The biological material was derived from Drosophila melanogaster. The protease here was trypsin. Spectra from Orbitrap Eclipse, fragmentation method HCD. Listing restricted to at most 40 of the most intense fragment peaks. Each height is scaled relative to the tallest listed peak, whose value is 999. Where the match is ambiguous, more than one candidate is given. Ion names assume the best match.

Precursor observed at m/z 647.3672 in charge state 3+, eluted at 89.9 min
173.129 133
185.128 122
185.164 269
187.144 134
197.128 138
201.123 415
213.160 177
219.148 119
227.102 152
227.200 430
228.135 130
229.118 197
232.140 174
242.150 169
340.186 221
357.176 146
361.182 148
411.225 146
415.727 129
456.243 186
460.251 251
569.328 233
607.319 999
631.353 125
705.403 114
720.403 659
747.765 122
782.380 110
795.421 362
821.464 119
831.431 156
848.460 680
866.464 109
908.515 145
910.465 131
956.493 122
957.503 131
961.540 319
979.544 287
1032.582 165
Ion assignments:
232.140  y2 +GR
361.182  y3 +E
460.251  y4 +V
607.319  y5 +F
720.403  y6 +I
848.460  y7 +Q
961.540  y8 +I
1032.582  y9 +A
213.160  b2 +VI
456.243  b4 +QD
569.328  b5 +L
795.421  b7 +PE
908.515  b8 +I
979.544  b9 +A
831.431  y7-17
415.727  y7-18^2
185.164  a2
185.128  int IA
201.123  int DL-28
227.102  int PE
229.118  int DL
242.150  int IQ
340.186  int LPE
357.176  int IQD
411.225  int PEIA
Putative peptide: VIQDLPEIAIQIFVEGR
Assignment confidence: 0.99
Mods: none; Chemical formula: C89H146N22O26; Mass error: +1.0 ppm; Matched intensity: 76%; Bonds covered: 12 of 16; From protein: Obelus (obe, Q9VF56); Protein's organism: Drosophila melanogaster; Neutral mass: 1939.080 Da; Order not shown by the fragments: V1-I2, Q3-D4, P6-E7, G16-R17